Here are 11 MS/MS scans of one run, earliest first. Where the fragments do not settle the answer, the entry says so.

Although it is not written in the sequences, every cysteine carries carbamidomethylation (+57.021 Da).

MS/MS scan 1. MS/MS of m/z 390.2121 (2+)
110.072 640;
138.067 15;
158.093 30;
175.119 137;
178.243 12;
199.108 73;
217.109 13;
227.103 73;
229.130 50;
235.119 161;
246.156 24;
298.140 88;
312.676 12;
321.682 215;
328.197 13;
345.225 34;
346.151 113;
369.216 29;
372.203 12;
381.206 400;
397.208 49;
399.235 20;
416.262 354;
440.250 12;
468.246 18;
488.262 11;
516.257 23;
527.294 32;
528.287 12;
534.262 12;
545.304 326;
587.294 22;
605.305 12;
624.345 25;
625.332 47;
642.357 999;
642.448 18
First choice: HPEAVAR
Estimated probability: 0.99
Runners-up: -
Share of listed intensity explained: 97% | Bond coverage: 6 of 6 | Species: Moorella thermoacetica
Matched peaks:
immonium H: 110.07
y1-NH3: 158.09
y1: 175.12
int. PE-CO: 199.11
b2-H2O: 217.11
int. PE: 227.10
y2-NH3: 229.13
b2: 235.12
y2: 246.16
int. PEA: 298.14
y6-H2O++: 312.68
y6++: 321.68
y3-NH3: 328.20
y3: 345.23
b3-H2O: 346.15
precursor-H2O++: 381.21
int. PEAV: 397.21
y4-NH3: 399.24
y4: 416.26
int. PEAVA: 468.25
b5-H2O: 516.26
y5-H2O: 527.29
b5: 534.26
y5: 545.30
b6-H2O: 587.29
b6: 605.31
y6-H2O: 624.35
y6-NH3: 625.33
y6: 642.36

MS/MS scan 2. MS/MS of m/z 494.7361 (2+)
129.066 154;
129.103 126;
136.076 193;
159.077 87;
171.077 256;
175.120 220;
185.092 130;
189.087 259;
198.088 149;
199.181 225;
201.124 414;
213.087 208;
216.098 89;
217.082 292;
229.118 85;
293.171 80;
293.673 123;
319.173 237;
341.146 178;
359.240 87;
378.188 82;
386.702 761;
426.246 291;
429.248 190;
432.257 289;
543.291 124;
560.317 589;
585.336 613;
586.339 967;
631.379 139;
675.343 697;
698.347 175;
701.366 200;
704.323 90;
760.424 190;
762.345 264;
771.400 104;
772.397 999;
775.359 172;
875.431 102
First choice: TDPDQLSGR
Estimated probability: 0.90
Runners-up: -
Share of listed intensity explained: 52% | Bond coverage: 6 of 8
Matched peaks:
y1: 175.12
int. DP-CO: 185.09
a2: 189.09
int. LS: 201.12
int. DP: 213.09
b2: 217.08
y3: 319.17
int. PDQ: 341.15
y7-NH3++: 378.19
y7++: 386.70
y4: 432.26
y5-NH3: 543.29
y5: 560.32
y6: 675.34
y7: 772.40
Further peaks fit a co-eluting peptide: AGSADPEAIR (2+), giving b2 129.07, b3 216.10, y3 359.24, y5 585.34, y7 771.40

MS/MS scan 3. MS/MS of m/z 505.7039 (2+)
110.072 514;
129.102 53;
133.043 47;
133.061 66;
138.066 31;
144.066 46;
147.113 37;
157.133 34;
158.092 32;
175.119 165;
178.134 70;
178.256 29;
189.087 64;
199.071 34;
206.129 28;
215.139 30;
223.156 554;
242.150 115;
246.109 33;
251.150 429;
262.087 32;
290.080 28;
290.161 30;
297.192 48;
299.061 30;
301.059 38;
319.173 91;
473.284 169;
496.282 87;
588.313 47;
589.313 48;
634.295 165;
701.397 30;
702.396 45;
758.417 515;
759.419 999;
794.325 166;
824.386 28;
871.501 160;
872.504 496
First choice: DTCEWSGR
Estimated probability: 0.90
Runners-up: -
Share of listed intensity explained: 13% | Bond coverage: 4 of 7 | Species: Moorella thermoacetica
Matched peaks:
immonium C(cam): 133.04
y1-NH3: 158.09
y1: 175.12
a2: 189.09
b2-H2O: 199.07
y3: 319.17
y5: 634.30
y6: 794.33
Further peaks fit a co-eluting peptide: HLGLDQVAR (2+), giving b2 251.15, y4 473.28, y5 588.31, y6 701.40, y7 758.42, y8 871.50

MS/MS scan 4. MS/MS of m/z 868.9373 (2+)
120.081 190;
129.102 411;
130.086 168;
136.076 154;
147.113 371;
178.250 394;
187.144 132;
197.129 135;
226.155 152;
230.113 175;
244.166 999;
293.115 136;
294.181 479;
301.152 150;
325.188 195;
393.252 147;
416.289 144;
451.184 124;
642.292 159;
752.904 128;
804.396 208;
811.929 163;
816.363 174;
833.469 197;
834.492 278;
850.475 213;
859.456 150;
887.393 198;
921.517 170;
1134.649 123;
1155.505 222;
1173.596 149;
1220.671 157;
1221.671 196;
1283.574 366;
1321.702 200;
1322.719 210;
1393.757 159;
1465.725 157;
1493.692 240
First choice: NAFTHEAGIHQDGVLK
Estimated probability: 0.60
Runners-up: ASYEINHAGPNQPIPK as its M+1 isotope - 0.15
The evidence is split between these peptides.
Matched peaks (first sequence):
immonium F: 120.08
y1-H2O: 129.10
y1-NH3: 130.09
y1: 147.11
y4: 416.29
y15++: 811.93

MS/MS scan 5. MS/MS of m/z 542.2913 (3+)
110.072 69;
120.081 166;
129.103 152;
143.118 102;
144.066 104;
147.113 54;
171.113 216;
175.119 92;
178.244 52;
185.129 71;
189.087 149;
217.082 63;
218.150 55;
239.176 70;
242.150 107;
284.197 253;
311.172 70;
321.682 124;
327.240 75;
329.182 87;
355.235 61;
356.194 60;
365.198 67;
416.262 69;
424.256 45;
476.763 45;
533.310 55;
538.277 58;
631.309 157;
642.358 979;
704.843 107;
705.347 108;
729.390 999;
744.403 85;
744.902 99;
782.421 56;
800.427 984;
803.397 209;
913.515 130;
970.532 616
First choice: HFTRPGAAALLDEAR
Estimated probability: 0.55
Runners-up: -
Matched peaks:
immonium H: 110.07
immonium F: 120.08
y1: 175.12
b5-H2O++: 311.17
y14++: 744.40
y14++ M+1: 744.90
Further peaks fit a co-eluting peptide: IGLASPEQIR (2+), giving b2 171.11, b3 284.20, b4 355.24, y3 416.26, y5 642.36, y6 729.39, y7 800.43, y8 913.52, y9 970.53

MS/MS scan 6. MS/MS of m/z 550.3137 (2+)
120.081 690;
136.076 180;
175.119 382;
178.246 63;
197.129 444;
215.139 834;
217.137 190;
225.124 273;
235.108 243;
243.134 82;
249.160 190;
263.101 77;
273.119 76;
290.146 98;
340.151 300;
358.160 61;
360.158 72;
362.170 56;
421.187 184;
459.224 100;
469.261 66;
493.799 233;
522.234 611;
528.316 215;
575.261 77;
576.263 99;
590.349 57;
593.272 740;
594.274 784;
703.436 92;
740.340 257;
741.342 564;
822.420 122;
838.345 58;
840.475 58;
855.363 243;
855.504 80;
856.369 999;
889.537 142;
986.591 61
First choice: MIDLVPANVK
Estimated probability: 0.90
Runners-up: -
Share of listed intensity explained: 5% | Bond coverage: 3 of 9
Matched peaks:
a2: 217.14
b3: 360.16
y5: 528.32
y8: 855.50
Further peaks fit a co-eluting peptide: ELDFATMDR (2+), giving y1 175.12, b2 243.13, y2 290.15, b3 358.16, y3 421.19, y4 522.23, b5 576.26, y5 593.27, y6 740.34, y7 855.36

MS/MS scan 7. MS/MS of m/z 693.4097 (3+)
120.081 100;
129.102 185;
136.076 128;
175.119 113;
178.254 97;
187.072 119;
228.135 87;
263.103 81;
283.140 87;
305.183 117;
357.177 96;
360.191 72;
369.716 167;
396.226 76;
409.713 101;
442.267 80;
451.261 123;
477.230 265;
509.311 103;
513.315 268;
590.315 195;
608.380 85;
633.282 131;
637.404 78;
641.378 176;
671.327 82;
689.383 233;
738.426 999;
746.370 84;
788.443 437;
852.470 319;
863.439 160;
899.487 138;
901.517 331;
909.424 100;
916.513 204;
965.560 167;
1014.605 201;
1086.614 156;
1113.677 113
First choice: YTLKPGQILVLNPGAPAAVR
Estimated probability: 0.90
Runners-up: -
Share of listed intensity explained: 59% | Bond coverage: 9 of 19
Matched peaks:
immonium Y: 136.08
y1: 175.12
int. LN: 228.14
int. PGQ: 283.14
b3-H2O: 360.19
y8++: 369.72
int. PGQI: 396.23
b8++: 451.26
int. PGQIL: 509.31
y5: 513.32
int. PGQILV: 608.38
y7: 641.38
y8: 738.43
b7: 788.44
y9: 852.47
b8: 901.52
y10: 965.56
b9: 1014.61
b10: 1113.68
Further peaks fit a co-eluting peptide: GELGLQVVIGDGTK (2+), giving b2 187.07, y3 305.18, b4 357.18, y5 477.23, y6 590.32, y7 689.38, y9 916.51, y11 1086.61

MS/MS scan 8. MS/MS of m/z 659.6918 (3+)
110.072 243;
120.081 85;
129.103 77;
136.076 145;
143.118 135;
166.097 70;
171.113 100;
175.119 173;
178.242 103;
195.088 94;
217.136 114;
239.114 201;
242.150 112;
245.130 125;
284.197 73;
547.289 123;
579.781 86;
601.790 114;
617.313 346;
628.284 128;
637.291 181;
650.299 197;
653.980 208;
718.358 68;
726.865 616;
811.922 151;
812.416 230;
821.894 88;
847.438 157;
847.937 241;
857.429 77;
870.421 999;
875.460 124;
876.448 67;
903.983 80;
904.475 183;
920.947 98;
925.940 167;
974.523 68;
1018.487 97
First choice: AVLAGIPFDATTSFRPGTR
Estimated probability: 0.90
Runners-up: -
Share of listed intensity explained: 31% | Bond coverage: 6 of 18
Matched peaks:
immonium F: 120.08
a2: 143.12
b2: 171.11
y1: 175.12
int. LAG: 242.15
b3: 284.20
y10++: 547.29
y13-NH3++: 718.36
y13++: 726.87
y15++: 811.92
y16++: 847.44
y16++ M+1: 847.94
y17++: 903.98

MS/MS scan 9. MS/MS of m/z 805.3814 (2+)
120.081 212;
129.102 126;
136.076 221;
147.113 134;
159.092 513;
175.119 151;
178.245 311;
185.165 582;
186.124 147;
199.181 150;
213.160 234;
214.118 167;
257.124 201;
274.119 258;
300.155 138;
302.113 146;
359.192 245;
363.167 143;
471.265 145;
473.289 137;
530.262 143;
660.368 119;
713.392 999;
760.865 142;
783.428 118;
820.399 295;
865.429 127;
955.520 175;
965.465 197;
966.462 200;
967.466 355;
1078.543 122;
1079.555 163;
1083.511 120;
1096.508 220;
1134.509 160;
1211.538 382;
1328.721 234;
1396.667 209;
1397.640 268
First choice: LVWDEFCTNNLAK
Estimated probability: 0.90
Runners-up: -
Share of listed intensity explained: 35% | Bond coverage: 7 of 12
Matched peaks:
immonium F: 120.08
y1-H2O: 129.10
y1: 147.11
immonium W: 159.09
a2: 185.17
b2: 213.16
y6: 660.37
y7: 820.40
y8: 967.47
y9: 1096.51
y10: 1211.54

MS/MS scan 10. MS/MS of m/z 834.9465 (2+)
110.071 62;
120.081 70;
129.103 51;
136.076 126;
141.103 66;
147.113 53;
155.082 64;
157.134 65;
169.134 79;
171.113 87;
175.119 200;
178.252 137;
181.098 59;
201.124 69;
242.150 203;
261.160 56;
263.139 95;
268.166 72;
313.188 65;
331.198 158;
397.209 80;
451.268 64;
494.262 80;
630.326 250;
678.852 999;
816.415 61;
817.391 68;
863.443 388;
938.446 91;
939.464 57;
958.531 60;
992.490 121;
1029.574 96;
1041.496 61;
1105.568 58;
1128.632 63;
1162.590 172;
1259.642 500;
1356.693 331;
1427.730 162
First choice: LQAPPGLEPWELYR
Estimated probability: 0.90
Runners-up: -
Share of listed intensity explained: 72% | Bond coverage: 9 of 13 | Species: Moorella thermoacetica
Matched peaks:
immonium Y: 136.08
int. PG: 155.08
int. GL: 171.11
y1: 175.12
b2: 242.15
int. PGL: 268.17
b3: 313.19
int. PGLE: 397.21
y3: 451.27
int. PPGLE: 494.26
y10++: 630.33
y11++: 678.85
y6: 863.44
y7: 992.49
y8: 1105.57
y9: 1162.59
y10: 1259.64
y11: 1356.69
y12: 1427.73

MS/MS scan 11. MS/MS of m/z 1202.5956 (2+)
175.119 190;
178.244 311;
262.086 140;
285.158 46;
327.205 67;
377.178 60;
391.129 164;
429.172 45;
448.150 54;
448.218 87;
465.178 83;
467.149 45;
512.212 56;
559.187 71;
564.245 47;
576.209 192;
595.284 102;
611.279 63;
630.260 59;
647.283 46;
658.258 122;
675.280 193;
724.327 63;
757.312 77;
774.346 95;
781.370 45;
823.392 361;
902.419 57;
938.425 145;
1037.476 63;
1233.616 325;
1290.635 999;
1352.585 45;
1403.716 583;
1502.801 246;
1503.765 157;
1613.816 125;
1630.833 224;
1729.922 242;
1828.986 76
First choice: M(ox)NEGQVVQVIGPVVDVEFASDR
Estimated probability: 0.99
Runners-up: -
Share of listed intensity explained: 85% | Bond coverage: 17 of 21
Matched peaks:
y1: 175.12
b2: 262.09
int. GQV: 285.16
int. QVV: 327.21
y3: 377.18
b3: 391.13
int. NEGQ: 429.17
b4: 448.15
y4: 448.22
b5-CH4SO: 512.21
b5-NH3: 559.19
b5: 576.21
y5: 595.28
b6-CH4SO: 611.28
a6: 647.28
b6-NH3: 658.26
b6: 675.28
y6: 724.33
b7-NH3: 757.31
b7: 774.35
y7: 823.39
y8: 938.43
y11: 1233.62
y12: 1290.64
y13: 1403.72
y14: 1502.80
y15-NH3: 1613.82
y15: 1630.83
y16: 1729.92
y17: 1828.99

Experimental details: The sample analysed here came from Moorella thermoacetica ATCC 39073. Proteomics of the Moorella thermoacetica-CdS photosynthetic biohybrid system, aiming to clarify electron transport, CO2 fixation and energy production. Sample conditions: strain: ATCC 39073. The proteins had been digested by trypsin. The instrument in this experiment was Orbitrap Fusion Lumos; ions were fragmented by HCD.